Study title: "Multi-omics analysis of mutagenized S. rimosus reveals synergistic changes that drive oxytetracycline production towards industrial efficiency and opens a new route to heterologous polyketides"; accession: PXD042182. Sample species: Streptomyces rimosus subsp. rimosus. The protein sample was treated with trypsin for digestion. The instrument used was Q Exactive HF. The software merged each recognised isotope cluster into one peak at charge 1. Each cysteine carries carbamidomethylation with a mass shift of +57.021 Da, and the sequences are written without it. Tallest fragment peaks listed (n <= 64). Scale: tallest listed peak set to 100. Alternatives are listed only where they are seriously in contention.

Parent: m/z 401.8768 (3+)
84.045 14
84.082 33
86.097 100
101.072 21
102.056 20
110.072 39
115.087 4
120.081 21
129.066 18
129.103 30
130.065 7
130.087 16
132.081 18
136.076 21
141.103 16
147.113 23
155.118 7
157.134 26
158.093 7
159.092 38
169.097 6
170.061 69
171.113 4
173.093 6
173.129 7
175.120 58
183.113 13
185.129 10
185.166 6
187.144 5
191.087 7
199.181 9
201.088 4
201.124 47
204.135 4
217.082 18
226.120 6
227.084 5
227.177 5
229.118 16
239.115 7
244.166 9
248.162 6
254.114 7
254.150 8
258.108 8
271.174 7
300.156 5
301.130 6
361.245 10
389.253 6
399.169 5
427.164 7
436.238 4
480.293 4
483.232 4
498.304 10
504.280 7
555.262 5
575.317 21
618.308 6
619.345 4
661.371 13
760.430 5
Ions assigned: 147.113 -> y1, 361.245 -> y3, 498.304 -> y4, 661.371 -> y5, 760.430 -> y6, 129.103 -> y1-H2O, 130.087 -> y1-NH3, 480.293 -> y4-H2O, 436.238 -> y7-H2O++, 258.108 -> int GAE, 300.156 -> int AEV, 84.045 -> Imm-E-H2O, 84.082 -> Imm-K-NH3, 86.097 -> Imm-L/I, 102.056 -> Imm-E, 110.072 -> Imm-H, 136.076 -> Imm-Y, 159.092 -> Imm-W
Shortlist:
1. WGAEVYHTLK (0.99)
Modifications: none; Elemental formula: C57H82N14O15; Theoretical neutral mass: 1202.6084 Da; Precursor mass error: +0.1 ppm; Bonds covered: 5 of 9; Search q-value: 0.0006; Protein's organism: Streptomyces rimosus; Residues whose order the peaks leave open: W1-E4, T8-L9